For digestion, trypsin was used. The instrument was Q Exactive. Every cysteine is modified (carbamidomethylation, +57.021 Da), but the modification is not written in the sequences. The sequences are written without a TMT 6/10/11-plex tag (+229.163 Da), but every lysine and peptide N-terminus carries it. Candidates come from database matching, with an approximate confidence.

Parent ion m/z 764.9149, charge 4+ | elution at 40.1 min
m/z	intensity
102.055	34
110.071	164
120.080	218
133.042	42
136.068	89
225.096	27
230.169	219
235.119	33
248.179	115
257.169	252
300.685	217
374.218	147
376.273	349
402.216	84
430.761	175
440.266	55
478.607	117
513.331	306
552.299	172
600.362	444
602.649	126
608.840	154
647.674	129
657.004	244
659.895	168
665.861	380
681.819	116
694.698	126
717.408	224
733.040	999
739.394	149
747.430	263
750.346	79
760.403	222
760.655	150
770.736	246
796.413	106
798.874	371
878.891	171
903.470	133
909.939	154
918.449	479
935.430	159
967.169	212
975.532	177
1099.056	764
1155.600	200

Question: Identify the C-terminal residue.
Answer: Lysine, symbol K.

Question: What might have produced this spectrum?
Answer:
#1 GDSKKDDEENYLDLFSHK	very high, 99%

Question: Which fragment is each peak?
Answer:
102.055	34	immonium E
110.071	164	immonium H
120.080	218	immonium F
133.042	42	?
136.068	89	?
225.096	27	int. SH
230.169	219	intact tag
235.119	33	?
248.179	115	?
257.169	252	y2²⁺
300.685	217	y3²⁺
374.218	147	y4²⁺
376.273	349	y1
402.216	84	b2
430.761	175	y5²⁺
440.266	55	b6³⁺
478.607	117	b7³⁺
513.331	306	y2
552.299	172	?
600.362	444	y3
602.649	126	b10³⁺
608.840	154	?
647.674	129	?
657.004	244	b11³⁺
659.895	168	b6²⁺
665.861	380	?
681.819	116	?
694.698	126	b12³⁺
717.408	224	b7²⁺
733.040	999	b13³⁺
739.394	149	?
747.430	263	y4
750.346	79	?
760.403	222	p-H2O⁴⁺
760.655	150	p-NH3⁴⁺
770.736	246	b14³⁺
796.413	106	?
798.874	371	?
878.891	171	?
903.470	133	b10²⁺
909.939	154	?
918.449	479	?
935.430	159	?
967.169	212	?
975.532	177	y6
1099.056	764	b13²⁺
1155.600	200	b14²⁺